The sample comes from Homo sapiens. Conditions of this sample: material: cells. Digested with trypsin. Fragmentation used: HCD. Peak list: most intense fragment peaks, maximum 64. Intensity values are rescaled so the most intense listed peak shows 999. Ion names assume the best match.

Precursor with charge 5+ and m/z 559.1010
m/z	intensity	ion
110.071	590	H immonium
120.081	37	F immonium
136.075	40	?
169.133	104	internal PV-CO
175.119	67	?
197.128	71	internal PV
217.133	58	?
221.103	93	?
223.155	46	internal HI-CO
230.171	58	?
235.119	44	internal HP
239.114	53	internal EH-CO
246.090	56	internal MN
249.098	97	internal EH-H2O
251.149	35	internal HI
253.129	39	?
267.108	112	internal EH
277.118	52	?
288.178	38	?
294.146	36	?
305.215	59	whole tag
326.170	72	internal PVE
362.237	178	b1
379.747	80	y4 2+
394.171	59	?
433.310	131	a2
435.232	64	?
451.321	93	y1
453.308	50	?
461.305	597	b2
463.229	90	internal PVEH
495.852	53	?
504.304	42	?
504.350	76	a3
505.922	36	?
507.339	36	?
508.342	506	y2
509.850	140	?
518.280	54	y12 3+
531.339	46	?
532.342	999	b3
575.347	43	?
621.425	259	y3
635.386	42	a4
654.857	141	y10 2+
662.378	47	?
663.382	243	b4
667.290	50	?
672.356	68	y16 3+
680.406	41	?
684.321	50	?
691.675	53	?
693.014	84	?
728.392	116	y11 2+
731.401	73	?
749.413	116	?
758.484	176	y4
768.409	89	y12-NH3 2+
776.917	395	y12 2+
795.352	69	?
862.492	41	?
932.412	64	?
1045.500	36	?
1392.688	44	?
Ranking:
* [TMTpro]-GVAMNPVEHPFGGGNHQHIGK[TMTpro] - near certain
Formula: C111[13C]14H193N33[15N]4O33S
Calculated monoisotopic mass: 2790.4633 Da
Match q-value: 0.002
Protein match: Large ribosomal subunit protein uL2 (RPL8, P62917)
Taxon: Homo sapiens
Order taken from the database: P6-H9, G12-Q17